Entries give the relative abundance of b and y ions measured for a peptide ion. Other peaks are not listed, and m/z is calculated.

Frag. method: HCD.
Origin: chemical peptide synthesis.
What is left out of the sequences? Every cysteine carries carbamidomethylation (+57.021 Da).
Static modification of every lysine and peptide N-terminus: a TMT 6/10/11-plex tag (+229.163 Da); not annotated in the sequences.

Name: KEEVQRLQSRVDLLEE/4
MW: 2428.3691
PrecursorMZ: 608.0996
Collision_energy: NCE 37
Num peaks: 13
148.060 88 y1
294.218 25 b1^2
358.739 25 b2^2
410.252 25 b6^3
423.260 38 b3^2
472.794 25 b4^2
536.824 12 b5^2
571.677 12 b10^3
643.042 100 b12^3
680.737 25 b13^3
718.432 25 b14^3
761.446 25 b15^3
792.939 12 y13^2

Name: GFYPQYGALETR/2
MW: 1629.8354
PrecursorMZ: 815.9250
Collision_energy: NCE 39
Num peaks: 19
175.119 85 y1
276.167 100 y2
287.192 57 b1
405.209 8 y3
434.260 92 b2
597.323 99 b3
646.352 13 y6
809.415 15 y7
822.435 36 b5
937.474 8 y8
985.498 13 b6
1034.526 88 y9
1042.520 18 b7
1113.557 27 b8
1197.590 18 y10
1226.641 10 b9
1344.658 9 y11
1355.683 7 b10
1456.731 11 b11

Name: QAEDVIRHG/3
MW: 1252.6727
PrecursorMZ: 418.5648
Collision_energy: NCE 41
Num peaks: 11
185.103 3 y3^2
213.098 41 y2
241.645 2 y4^2
358.229 100 b1
369.199 23 y3
429.266 54 b2
482.283 42 y4
558.308 21 b3
581.352 16 y5
673.335 46 b4
696.379 13 y6

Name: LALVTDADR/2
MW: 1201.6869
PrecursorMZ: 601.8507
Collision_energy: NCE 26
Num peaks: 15
175.119 74 y1
343.254 24 b1
361.183 100 y3
414.291 13 b2
476.210 2 y4
527.375 13 b3
577.258 7 y5
626.444 20 b4
676.326 11 y6
727.492 7 b5
789.410 13 y7
842.518 81 b6
860.447 25 y8
913.556 6 b7
1028.583 61 b8

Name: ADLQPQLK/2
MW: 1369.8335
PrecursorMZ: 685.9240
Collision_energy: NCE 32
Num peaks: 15
301.207 16 b1
357.739 2 y4^2
376.276 33 y1
416.234 66 b2
489.360 13 y2
529.318 28 b3
617.418 5 y3
657.377 86 b4
714.471 100 y4
754.430 2 b5
842.530 9 y5
882.488 7 b6
955.614 14 y6
995.572 6 b7
1070.641 6 y7

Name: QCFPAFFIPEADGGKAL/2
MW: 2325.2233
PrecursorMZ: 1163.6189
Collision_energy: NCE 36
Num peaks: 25
358.229 33 b1
518.259 54 b2
560.397 6 y3
617.418 7 y4
665.328 55 b3
674.440 64 y5
762.381 6 b4
789.467 15 y6
833.418 24 b5
860.504 17 y7
980.486 33 b6
989.547 3 y8
1062.553 8 b15^2
1086.599 100 y9
1098.072 4 b16^2
1127.555 45 b7
1199.683 13 y10
1240.639 31 b8
1346.752 9 y11
1466.734 2 b10
1493.820 4 y12
1564.857 2 y13
1652.798 4 b12
1661.910 10 y14
1808.978 1 y15

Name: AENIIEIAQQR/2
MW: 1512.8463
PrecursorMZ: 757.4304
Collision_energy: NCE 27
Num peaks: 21
175.119 98 y1
301.207 79 b1
303.178 19 y2
430.250 93 b2
431.236 17 y3
502.273 29 y4
542.809 11 y9^2
544.293 55 b3
615.357 97 y5
657.377 72 b4
744.400 35 y6
770.461 66 b5
857.484 54 y7
899.504 100 b6
970.568 17 y8
1012.588 47 b7
1083.625 34 b8
1084.611 57 y9
1211.683 12 b9
1213.654 27 y10
1339.742 20 b10

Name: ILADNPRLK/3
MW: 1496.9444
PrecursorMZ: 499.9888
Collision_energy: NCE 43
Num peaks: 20
323.234 5 y3^2
343.254 74 b1
371.760 30 y4^2
376.276 100 y1
428.782 86 y5^2
456.338 49 b2
486.295 2 y6^2
489.360 75 y2
505.303 9 b7^2
521.814 7 y7^2
527.375 27 b3
578.356 20 y8^2
642.402 83 b4
742.514 4 y4
756.445 18 b5
853.498 3 b6
856.557 4 y5
971.584 2 y6
1042.621 3 y7
1155.705 3 y8

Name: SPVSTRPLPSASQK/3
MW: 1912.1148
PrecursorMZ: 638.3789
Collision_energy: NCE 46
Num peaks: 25
317.202 100 b1
376.276 53 y1
414.255 7 b2
423.748 5 y6^2
429.256 6 b6^2
477.782 2 b7^2
504.334 18 y2
513.323 66 b3
534.324 2 b8^2
591.366 31 y3
600.355 39 b4
626.367 2 b10^2
657.391 5 y10^2
662.403 19 y4
700.907 1 y11^2
701.403 17 b5
705.401 1 b12^2
749.435 20 y5
750.441 9 y12^2
769.430 2 b13^2
798.967 5 y13^2
846.488 44 y6
857.504 2 b6
959.572 4 y7
1056.625 11 y8

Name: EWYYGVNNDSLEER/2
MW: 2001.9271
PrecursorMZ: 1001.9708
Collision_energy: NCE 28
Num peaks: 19
175.119 31 y1
304.162 45 y2
359.213 59 b1
545.292 34 b2
633.320 100 y5
708.355 41 b3
748.347 7 y6
862.390 7 y7
871.419 48 b4
928.440 17 b5
976.433 17 y8
1027.509 21 b6
1132.523 31 y10
1141.552 7 b7
1295.586 34 y11
1370.621 52 b9
1458.650 17 y12
1644.729 17 y13
1828.823 7 b13

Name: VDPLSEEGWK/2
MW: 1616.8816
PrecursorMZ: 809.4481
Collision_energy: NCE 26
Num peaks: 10
329.239 17 b1
376.276 16 y1
444.266 100 b2
541.318 2 b3
562.355 4 y2
587.819 1 y8^2
619.377 16 y3
654.402 5 b4
741.434 3 b5
748.419 8 y4

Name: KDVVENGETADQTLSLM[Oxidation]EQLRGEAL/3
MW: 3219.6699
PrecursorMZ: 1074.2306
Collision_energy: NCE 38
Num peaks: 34
132.102 3 y1
294.218 4 b1^2
351.731 100 b2^2
401.265 37 b3^2
450.800 32 b4^2
515.321 46 b5^2
545.304 17 y5
572.342 43 b6^2
587.428 11 b1
600.853 43 b7^2
658.388 10 y6
665.374 82 b8^2
702.455 37 b2
715.898 44 b9^2
751.417 20 b10^2
786.447 19 y7
801.523 22 b3
808.930 98 b11^2
872.960 24 b12^2
900.592 19 b4
915.489 28 y8
923.483 9 b13^2
1023.541 2 b15^2
1029.635 14 b5
1062.525 9 y9
1143.677 12 b6
1175.609 5 y10
1262.641 14 y11
1329.741 13 b8
1375.725 4 y12
1430.789 3 b9
1476.773 3 y13
1501.826 4 b10
1616.853 5 b11